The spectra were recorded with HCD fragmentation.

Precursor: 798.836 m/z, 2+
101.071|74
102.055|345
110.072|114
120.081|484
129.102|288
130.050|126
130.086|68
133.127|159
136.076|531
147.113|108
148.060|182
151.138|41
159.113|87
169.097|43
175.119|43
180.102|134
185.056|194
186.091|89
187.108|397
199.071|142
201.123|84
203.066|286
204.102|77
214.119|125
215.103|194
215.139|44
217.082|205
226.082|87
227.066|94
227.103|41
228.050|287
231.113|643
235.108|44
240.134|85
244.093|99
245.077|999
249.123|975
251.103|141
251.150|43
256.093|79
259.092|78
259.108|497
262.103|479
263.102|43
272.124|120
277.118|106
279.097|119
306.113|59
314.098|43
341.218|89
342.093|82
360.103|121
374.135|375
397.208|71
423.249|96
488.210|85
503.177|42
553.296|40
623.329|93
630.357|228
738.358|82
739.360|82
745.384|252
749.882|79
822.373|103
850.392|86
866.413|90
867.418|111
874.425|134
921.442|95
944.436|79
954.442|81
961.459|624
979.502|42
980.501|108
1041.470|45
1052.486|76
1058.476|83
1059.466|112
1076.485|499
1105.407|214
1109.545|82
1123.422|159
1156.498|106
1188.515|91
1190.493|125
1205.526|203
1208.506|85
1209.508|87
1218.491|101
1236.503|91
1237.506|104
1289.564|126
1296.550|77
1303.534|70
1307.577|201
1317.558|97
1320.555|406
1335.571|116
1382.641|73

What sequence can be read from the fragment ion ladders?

Charge 2+ and m/z 798.836 put the neutral mass of the precursor at 1595.657 Da.

y series read C-terminus first; origin at water plus a proton (19.018):
y1 148.060: +129.042 = E
y2 262.103: +114.043 = N
y(n) 630.357: +368.254 = an unread stretch
y(n) 745.384: +115.027 = D
y(n) 874.425: +129.041 = E
y(n) 961.459: +87.034 = S
y(n) 1076.485: +115.026 = D
y(n) 1205.526: +129.041 = E
y(n) 1320.555: +115.029 = D
From the final y ion to the whole peptide (MH+): 276.11 = a gap, perhaps E + F

Reading from the N-terminal end, the b series starts at a proton (1.007):
b2 277.118: +276.111 = a gap, perhaps E + F
b(n) 1123.422: +846.304 = an unread stretch
b(n) 1236.503: +113.081 = L/I
b(n) 1335.571: +99.068 = V
Last b ion to whole peptide (MH+, less water): 243.08 = a gap, perhaps D + Q, or E + N, or G + W

Given the precursor mass, the b ion at 1123.422 and the y ion at 630.357 break bonds that are 156.11 apart: R

Combined: [276.111 Da]DEDSEDRLVNE. These steps give only the mass of each gap. Any L could be I.

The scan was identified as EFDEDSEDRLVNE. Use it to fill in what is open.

- EF: calculated 276.111, observed 276.111
Whole peptide: calculated 1595.659 Da, measured 1595.657.

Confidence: very strong
Peaks accounted for:
  102.055 a1
  120.081 immonium F
  130.050 y1-H2O
  148.060 y1
  185.056 internal DS-H2O
  199.071 internal SE-H2O
  203.066 internal DS
  214.119 internal VN
  217.082 internal SE
  235.108 internal FD-CO
  244.093 y2-H2O
  245.077 y2-NH3
  249.123 a2
  259.108 b2-H2O
  262.103 y2
  263.102 internal FD
  277.118 b2
  342.093 internal DED-H2O
  360.103 internal DED
  374.135 b3-H2O
  488.210 internal SEDR
  503.177 b4-H2O
  630.357 y5
  745.384 y6
  874.425 y7
  944.436 y8-NH3
  961.459 y8
  1058.476 y9-H2O
  1059.466 y9-NH3
  1076.485 y9
  1105.407 b9-H2O
  1123.422 b9
  1205.526 y10
  1208.506 a10
  1209.508 a10 M+1
  1218.491 b10-H2O
  1236.503 b10
  1237.506 b10 M+1
  1303.534 y11-NH3
  1307.577 a11
  1317.558 b11-H2O
  1320.555 y11
  1335.571 b11